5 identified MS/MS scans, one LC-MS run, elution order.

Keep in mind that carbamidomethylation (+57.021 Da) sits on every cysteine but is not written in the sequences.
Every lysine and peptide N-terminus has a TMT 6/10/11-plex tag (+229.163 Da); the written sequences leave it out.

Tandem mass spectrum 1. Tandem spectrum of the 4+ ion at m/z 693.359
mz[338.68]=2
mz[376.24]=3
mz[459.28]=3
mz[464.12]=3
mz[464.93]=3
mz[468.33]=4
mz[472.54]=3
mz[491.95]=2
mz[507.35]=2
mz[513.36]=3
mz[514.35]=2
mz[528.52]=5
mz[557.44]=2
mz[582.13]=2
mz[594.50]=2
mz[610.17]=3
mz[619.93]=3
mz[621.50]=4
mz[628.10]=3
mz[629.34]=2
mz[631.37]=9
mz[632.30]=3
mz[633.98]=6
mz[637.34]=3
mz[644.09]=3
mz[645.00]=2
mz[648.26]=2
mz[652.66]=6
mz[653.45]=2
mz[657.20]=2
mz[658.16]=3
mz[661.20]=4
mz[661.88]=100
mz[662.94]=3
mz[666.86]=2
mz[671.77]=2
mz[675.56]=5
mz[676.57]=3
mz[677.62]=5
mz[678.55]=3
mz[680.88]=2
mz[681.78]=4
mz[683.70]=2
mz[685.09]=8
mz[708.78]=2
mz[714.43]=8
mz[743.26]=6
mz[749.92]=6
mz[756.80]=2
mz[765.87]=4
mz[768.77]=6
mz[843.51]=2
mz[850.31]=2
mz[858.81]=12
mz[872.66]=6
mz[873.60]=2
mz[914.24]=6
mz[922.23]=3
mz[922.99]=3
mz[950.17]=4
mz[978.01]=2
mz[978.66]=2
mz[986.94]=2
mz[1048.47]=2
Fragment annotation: 376.24 y1 +K | 513.36 y2 +H | 872.66 y5 +PVY | 858.81 y12++ | 468.33 b2 +TH | 631.37 b3 +Y | 632.30 b3 isotope | 873.60 y5 isotope
Sequence: THYPAQQGEYQTHQPVYHK - firm, 99%
Source protein: BAG family molecular chaperone regulator 3 (BAG3, O95817)
Location: 231-249

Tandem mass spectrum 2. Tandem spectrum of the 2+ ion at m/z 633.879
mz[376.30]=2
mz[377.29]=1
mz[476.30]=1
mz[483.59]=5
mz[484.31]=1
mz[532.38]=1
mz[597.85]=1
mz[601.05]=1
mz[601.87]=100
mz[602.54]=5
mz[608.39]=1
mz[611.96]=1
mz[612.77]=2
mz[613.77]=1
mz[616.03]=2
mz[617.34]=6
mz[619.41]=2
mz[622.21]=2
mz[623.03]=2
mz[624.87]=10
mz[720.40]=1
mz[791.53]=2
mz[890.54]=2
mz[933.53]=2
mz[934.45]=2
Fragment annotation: 376.30 y1 +K | 602.54 y4-NH3 | 624.87 precursor-H2O++
Sequence: M[Oxidation]VATSGVK - good, 90%
Source protein: Origin recognition complex subunit 6 (ORC6, Q9Y5N6)
Location: 161-168

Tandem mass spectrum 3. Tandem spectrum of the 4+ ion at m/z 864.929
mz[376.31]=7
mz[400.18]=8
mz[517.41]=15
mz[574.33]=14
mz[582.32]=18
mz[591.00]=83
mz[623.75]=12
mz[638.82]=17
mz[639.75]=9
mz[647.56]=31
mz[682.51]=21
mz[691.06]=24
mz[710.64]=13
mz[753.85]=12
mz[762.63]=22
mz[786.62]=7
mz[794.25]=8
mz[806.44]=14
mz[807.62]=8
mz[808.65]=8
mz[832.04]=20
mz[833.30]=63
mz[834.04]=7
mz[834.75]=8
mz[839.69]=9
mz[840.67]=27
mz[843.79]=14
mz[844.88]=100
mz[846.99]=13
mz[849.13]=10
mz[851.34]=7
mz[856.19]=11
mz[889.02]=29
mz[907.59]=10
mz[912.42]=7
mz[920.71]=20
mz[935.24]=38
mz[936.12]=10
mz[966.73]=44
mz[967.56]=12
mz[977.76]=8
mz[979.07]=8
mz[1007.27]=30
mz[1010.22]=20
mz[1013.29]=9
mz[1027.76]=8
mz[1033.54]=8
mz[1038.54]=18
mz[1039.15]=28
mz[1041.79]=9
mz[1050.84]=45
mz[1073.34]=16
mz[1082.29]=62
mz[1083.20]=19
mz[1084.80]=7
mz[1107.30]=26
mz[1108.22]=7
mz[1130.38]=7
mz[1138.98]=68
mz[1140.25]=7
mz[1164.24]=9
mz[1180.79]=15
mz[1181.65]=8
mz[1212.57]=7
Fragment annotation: 806.44 y6 | 907.59 y7 +T | 839.69 y14++ | 966.73 y17++ +PAS | 1039.15 y19++ +GS | 1082.29 y20++ +S | 1138.98 y21++ +L | 1212.57 y22++ +F | 400.18 b2 +VA | 574.33 b4 +SS | 1033.54 b9 | 591.00 b10++ +F | 647.56 b11++ +L | 846.99 b16++ | 807.62 y6 isotope
Sequence: VASSSSGNNFLSGSPASPM[Oxidation]GDILQTPQFQMR - good, 85%
Source protein: Nuclear mitotic apparatus protein 1 (NUMA1, Q14980)
Location: 187-217

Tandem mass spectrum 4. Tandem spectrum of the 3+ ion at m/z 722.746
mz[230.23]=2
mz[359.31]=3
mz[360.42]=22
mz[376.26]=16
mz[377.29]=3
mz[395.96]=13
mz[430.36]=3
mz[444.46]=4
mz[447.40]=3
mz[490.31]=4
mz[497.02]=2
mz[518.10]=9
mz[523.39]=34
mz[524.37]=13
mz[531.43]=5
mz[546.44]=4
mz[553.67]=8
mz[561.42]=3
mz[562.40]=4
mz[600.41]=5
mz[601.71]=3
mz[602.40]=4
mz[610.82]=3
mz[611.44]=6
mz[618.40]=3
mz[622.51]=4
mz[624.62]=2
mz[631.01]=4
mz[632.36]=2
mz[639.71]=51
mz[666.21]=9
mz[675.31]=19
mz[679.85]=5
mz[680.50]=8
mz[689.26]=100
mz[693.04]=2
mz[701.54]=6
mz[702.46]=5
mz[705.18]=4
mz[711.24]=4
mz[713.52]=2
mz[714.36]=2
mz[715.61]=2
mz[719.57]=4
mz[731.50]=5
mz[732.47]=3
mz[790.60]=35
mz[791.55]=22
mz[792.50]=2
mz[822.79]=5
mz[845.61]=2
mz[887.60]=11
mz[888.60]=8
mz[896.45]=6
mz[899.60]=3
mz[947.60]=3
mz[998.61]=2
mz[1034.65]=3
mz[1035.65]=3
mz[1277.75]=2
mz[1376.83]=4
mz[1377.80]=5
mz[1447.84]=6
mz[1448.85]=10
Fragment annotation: 376.26 y1 +K | 523.39 y2 +F | 622.51 y3 +V | 719.57 y4 +P | 360.42 y4++ | 790.60 y5 +A | 395.96 y5++ | 430.36 b2 +TV | 618.40 b4 +TS | 731.50 b5 +L | 887.60 b7 +GV | 1034.65 b8 +M[Oxidation] | 518.10 b8++ | 553.67 b9++ +A | 1277.75 b11 +DG | 639.71 b11++ | 1376.83 b12 +V | 689.26 b12++ | 1447.84 b13 +A | 359.31 y1-NH3 | 701.54 y4-H2O | 600.41 b4-H2O | 713.52 b5-H2O | 377.29 y1 isotope | 524.37 y2 isotope | 732.47 b5 isotope | 791.55 y5 isotope
Sequence: TVTSLGVM[Oxidation]ADGVAPVFK - firm, 99%
Source protein: WW domain-binding protein 4 (WBP4, O75554)
Location: 341-357

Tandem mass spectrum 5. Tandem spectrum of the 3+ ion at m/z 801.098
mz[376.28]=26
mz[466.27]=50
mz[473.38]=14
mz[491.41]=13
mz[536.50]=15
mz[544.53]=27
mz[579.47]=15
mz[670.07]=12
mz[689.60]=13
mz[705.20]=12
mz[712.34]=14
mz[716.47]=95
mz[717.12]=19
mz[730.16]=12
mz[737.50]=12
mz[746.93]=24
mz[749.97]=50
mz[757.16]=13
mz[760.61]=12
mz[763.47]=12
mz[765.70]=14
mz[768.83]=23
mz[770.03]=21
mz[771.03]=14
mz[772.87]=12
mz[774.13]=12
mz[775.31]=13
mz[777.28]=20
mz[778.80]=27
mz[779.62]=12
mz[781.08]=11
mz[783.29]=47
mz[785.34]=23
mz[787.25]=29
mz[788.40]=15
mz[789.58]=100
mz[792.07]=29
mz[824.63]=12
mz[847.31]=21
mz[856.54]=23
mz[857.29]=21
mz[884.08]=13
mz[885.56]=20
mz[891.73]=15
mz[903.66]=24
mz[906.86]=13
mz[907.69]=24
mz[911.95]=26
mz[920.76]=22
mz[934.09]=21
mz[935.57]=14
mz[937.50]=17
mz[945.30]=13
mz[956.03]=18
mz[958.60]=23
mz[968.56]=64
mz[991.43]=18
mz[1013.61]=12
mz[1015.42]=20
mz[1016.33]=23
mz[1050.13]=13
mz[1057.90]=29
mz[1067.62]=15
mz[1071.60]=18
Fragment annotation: 466.27 y3 +YQR | 579.47 y4 +I | 789.58 y6 +PL | 903.66 y7 +N | 958.60 b10 | 536.50 b11++ +L | 749.97 b15++ | 968.56 b19++ | 1050.13 b20++ +Y | 1071.60 b11 or y9-NH3
Sequence: MVGGGGVGGGLLENANPLIYQR - firm, 99%
Source protein: Cytosolic iron-sulfur assembly component 2B (CIAO2B, Q9Y3D0)
Location: 1-22

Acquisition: The biological material was derived from Homo sapiens. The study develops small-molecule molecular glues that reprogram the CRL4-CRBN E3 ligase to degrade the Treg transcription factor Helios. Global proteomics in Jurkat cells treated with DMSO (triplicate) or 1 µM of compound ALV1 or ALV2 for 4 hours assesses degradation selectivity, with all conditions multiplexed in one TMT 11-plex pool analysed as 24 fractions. Sample details: run type: fraction series; strain: Jurkat; material: cells; health: T-cell acute lymphoblastic leukemia cell line; time: 4 hours; tmt channels: vehicle (DMSO) x3, ALV1 1 µM, ALV2 1 µM; fraction: 10. Protease: trypsin. These are CID spectra acquired on Orbitrap Fusion Lumos. Expect fragment mass errors of up to 0.5 m/z.